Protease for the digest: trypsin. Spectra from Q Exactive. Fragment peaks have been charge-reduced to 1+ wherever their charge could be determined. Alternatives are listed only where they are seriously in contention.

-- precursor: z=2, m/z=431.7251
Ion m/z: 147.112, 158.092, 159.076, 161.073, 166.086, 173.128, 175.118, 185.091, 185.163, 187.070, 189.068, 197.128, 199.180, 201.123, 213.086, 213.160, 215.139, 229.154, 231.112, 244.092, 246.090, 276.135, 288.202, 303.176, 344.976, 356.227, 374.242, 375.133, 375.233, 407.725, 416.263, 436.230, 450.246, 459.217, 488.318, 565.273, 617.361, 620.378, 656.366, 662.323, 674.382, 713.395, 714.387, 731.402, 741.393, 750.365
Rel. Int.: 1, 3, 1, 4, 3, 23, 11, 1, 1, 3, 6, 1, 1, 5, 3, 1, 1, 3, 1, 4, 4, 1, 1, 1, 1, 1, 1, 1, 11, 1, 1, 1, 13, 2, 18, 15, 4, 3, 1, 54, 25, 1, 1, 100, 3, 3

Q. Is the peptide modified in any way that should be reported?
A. No reportable modification.

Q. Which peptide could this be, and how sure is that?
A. MGGEISLR
Probability correct: 0.99

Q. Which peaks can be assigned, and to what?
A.
  158.09 y1-NH3
  159.08 int GE-CO
  161.07 a2
  173.13 int IS-CO
  175.12 y1
  187.07 int GE
  189.07 b2
  201.12 int IS
  244.09 int GGE
  246.09 b3
  288.20 y2
  375.13 b4
  375.23 y3
  488.32 y4
  617.36 y5
  656.37 y6-H2O
  674.38 y6
  713.40 y7-H2O
  731.40 y7

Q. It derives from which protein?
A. Bifunctional ligase/repressor BirA (birA, P06709, Escherichia coli), residues 310 to 317.

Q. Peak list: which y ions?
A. y1, y2, y3, y4, y5, y6 and y7.

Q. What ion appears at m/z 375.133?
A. The m/z 375.133 peak is b4, meaning the first 4 residues (MGGE), charge 1+.